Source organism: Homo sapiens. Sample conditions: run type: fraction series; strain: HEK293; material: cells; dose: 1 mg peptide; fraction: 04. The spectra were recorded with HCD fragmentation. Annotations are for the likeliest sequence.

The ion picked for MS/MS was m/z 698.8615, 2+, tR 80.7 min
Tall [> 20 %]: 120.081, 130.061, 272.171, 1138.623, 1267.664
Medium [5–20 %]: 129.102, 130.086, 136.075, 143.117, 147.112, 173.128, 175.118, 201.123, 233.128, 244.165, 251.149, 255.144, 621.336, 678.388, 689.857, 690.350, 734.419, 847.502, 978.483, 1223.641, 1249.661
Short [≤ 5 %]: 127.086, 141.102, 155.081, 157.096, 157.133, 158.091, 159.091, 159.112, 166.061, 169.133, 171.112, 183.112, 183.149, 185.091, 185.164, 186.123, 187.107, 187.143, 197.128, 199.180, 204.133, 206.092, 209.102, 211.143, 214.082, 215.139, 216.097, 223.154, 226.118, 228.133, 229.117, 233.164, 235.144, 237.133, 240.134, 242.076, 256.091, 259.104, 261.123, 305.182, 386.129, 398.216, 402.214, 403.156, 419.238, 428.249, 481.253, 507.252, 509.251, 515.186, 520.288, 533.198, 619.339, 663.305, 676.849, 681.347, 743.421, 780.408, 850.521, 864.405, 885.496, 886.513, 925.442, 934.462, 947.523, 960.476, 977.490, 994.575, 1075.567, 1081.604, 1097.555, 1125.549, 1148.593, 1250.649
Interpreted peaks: 120.081 imm. F, 158.091 y1-NH3, 175.118 y1, 187.143 int. LT-CO, 197.128 int. LT-H2O, 215.139 int. LT, 255.144 y2-NH3, 272.171 y2, 402.214 y3-NH3, 419.238 y3, 520.288 y4, 621.336 y5, 663.305 b6, 689.857 precursor-H2O^2, 690.350 precursor-NH3^2, 734.419 y6, 847.502 y7, 960.476 b9-H2O, 978.483 b9, 994.575 y8, 1081.604 y9, 1097.555 a10, 1125.549 b10, 1138.623 y10, 1249.661 y11-H2O, 1250.649 y11-NH3, 1267.664 y11
Assignment: (ac)-SEGSFLLTTFPR [probable]
Formula: C64H97N15O20; Calculated mass: 1395.7034 Da; Measured neutral mass: 1395.708 Da